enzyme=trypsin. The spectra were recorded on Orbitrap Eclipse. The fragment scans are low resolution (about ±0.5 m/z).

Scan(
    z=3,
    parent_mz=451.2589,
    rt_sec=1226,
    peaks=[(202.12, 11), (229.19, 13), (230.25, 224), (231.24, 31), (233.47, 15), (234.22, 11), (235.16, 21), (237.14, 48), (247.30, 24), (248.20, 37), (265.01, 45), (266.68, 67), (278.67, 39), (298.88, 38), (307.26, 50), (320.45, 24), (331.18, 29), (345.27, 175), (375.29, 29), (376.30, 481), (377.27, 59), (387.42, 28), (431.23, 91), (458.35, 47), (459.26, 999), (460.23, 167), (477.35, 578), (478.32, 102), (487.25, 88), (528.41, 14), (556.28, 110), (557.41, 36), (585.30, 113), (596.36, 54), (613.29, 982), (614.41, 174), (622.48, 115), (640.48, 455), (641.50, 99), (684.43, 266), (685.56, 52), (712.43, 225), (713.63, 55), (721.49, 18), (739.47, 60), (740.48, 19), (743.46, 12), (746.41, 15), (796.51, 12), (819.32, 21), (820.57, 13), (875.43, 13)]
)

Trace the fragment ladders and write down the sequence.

Precursor: m/z 451.2589; charge: 3+; neutral mass: 1350.755 Da.

Here is the y series, read from the C-terminus and starting from water plus a proton (19.018):
y1 376.30: +357.28 = K(+229.16)
y2 477.35: +101.05 = T
y3 640.48: +163.13 = Y
y4 739.47: +98.99 = V
y5 796.51: +57.04 = G
Intact peptide (MH+) less the final y ion: 555.25 = a gap consistent with Y + Y, after taking off the terminal +229.16

b series, N-terminal residue first, counted from a proton (1.007):
b1 345.27: +344.26 = D with the terminal +229.16
b2 459.26: +113.99 = N
b3 556.28: +97.02 = P
b4 613.29: +57.01 = G
b5 712.43: +99.14 = V
b6 875.43: +163.00 = Y
Remaining mass between the last b ion and MH+ - H2O: 458.32 = possibly K(+229.16) + T

The peptide that matches is [+229.1629]-DNPGVYTK[+229.1629], with a calculated mass of 1350.755 Da.

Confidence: 99%
Explained peaks:
m/z 376.30: y1
m/z 477.35: y2
m/z 640.48: y3
m/z 739.47: y4
m/z 796.51: y5
m/z 345.27: b1
m/z 459.26: b2
m/z 556.28: b3
m/z 613.29: b4
m/z 307.26: b4(2+)
m/z 712.43: b5
m/z 875.43: b6
m/z 622.48: y3-H2O
m/z 431.23: a2
m/z 585.30: a4
m/z 684.43: a5
m/z 230.25: b2(2+) or y2-H2O(2+)
m/z 377.27: y1 iso1
m/z 460.23: b2 iso1
m/z 478.32: y2 iso1
m/z 557.41: b3 iso1
m/z 614.41: b4 iso1
m/z 641.50: y3 iso1
m/z 740.48: y4 iso1